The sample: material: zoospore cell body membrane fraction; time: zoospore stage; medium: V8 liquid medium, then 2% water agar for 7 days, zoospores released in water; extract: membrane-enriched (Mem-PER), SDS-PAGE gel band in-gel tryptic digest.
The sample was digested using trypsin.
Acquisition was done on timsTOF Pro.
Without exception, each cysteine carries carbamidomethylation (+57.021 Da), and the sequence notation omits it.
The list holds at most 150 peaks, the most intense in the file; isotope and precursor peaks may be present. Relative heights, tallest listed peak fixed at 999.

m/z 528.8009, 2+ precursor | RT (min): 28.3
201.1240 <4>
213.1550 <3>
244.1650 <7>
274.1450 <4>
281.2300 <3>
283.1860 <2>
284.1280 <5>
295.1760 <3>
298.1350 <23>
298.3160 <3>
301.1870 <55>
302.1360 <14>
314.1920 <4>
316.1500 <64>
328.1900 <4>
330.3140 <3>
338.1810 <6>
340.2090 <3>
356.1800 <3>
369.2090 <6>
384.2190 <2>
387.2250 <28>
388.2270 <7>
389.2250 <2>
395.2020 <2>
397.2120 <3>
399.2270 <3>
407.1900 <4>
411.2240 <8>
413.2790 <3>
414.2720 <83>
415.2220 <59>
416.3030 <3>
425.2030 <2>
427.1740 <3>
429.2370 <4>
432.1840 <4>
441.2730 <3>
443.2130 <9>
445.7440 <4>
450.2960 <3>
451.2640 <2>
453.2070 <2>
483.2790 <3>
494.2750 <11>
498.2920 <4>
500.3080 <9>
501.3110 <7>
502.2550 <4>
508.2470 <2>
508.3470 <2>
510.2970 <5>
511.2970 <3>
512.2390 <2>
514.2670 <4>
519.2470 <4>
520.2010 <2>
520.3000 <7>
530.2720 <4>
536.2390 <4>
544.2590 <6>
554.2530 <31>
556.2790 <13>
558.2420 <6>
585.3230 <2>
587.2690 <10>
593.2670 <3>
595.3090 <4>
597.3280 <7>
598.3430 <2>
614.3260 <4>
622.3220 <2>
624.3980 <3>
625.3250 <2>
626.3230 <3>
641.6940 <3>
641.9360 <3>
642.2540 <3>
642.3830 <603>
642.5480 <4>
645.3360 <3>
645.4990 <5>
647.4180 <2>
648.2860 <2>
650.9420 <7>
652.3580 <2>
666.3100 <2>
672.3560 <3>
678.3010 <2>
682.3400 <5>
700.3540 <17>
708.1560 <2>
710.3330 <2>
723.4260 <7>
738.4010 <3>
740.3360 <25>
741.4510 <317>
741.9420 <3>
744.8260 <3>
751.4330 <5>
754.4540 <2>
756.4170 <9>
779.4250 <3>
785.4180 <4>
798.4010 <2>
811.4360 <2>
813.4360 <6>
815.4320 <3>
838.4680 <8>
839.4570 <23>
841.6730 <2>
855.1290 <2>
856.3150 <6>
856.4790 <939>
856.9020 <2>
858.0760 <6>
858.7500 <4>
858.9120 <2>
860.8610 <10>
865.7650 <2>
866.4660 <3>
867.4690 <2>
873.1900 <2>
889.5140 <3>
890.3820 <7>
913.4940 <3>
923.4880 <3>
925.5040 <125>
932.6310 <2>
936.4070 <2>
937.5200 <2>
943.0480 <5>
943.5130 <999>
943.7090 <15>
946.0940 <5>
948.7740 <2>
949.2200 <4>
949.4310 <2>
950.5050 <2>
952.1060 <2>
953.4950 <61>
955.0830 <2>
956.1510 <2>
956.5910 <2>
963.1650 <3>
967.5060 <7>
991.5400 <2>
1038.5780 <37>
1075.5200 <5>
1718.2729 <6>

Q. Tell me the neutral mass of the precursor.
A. 1055.587 Da. Working: subtract the proton mass 1.00728 from the m/z, then multiply by 2.

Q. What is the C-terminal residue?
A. Lysine, written K.

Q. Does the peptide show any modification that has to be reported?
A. No, none.

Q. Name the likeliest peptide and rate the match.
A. LSDVLDIGPK (99%)

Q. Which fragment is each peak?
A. b2+ = 201.1240, y2+ = 244.1650, y3+ = 301.1870, int(SDV) = 302.1360, b3+ = 316.1500, int(DVL) = 328.1900, a4+ = 387.2250, a4+ iso1 = 388.2270, b4-H2O+ = 397.2120, int(LDIG) = 399.2270, y4+ = 414.2720, b4+ = 415.2220, int(VLDI) = 441.2730, int(DVLD) = 443.2130, b5-H2O+ = 510.2970, b5-H2O+ iso1 = 511.2970, b6-H2O+ = 625.3250, y6+ = 642.3830, b7-H2O+ = 738.4010, y7+ = 741.4510, b7+ = 756.4170, b8+ = 813.4360, y8-H2O+ = 838.4680, y8-NH3+ = 839.4570, y8+ = 856.4790, y9-H2O+ = 925.5040, y9+ = 943.5130